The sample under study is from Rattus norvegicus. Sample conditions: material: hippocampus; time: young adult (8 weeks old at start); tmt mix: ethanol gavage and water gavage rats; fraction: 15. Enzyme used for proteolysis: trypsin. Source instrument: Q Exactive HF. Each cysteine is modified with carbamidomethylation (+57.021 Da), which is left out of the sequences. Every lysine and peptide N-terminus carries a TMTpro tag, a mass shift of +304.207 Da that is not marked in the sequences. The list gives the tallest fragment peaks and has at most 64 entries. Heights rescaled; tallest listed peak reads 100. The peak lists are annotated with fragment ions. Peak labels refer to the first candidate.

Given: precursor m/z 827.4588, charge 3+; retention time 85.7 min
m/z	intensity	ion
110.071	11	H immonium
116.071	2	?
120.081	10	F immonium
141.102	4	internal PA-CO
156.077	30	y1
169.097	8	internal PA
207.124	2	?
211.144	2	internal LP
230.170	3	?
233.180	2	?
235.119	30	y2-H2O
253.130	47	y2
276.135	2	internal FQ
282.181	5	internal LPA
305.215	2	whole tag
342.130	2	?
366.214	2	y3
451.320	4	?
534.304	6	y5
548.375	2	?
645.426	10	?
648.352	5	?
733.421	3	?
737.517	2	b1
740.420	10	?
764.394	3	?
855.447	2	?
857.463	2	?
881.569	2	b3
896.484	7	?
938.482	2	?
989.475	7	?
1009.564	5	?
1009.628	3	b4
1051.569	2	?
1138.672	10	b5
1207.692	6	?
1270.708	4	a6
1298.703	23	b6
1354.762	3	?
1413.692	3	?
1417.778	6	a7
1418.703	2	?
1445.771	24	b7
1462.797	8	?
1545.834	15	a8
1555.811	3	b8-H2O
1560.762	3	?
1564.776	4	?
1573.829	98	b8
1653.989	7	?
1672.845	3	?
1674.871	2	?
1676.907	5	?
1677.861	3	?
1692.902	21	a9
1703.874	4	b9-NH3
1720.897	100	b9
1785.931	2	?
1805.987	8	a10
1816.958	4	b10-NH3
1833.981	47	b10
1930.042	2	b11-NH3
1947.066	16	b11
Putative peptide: KGSQECFQFILPALPH (prob. 0.99)
Formula: C102[13C]14H180N24[15N]4O29S | Mass error: +0.1 ppm | Intensity explained: 82% | Bond coverage: 13 of 15 | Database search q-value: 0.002 | Neutral mass: 2479.355 Da | Termini: one end was not made by the enzyme